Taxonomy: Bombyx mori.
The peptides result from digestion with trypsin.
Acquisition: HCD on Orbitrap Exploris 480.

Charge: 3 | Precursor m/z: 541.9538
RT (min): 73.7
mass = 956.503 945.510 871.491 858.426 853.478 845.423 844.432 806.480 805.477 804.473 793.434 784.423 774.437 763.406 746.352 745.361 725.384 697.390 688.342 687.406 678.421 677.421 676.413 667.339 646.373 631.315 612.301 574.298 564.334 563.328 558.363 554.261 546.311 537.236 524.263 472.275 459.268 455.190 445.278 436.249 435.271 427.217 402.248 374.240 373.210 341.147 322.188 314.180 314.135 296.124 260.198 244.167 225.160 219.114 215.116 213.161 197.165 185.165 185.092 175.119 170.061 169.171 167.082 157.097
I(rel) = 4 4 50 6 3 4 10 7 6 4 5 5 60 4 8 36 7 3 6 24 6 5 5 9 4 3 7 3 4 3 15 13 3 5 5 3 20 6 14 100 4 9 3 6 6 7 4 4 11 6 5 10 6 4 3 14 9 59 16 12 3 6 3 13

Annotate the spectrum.
175.119 -> y1, 402.248 -> y4, 459.268 -> y5, 574.298 -> y6, 631.315 -> y7, 688.342 -> y8, 745.361 -> y9, 844.432 -> y10, 341.147 -> b3, 455.190 -> b4, 554.261 -> b5, 667.339 -> b6, 537.236 -> b5-NH3, 763.406 -> b7-NH3

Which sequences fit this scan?
1. NPENVLIVGGGDGGVAR	high, 99%
Likely interfering peptide: M[Oxidation]EQLQLFR [z=2] - 322.188 -> y2, 435.271 -> y3, 563.328 -> y4, 676.413 -> y5, 804.473 -> y6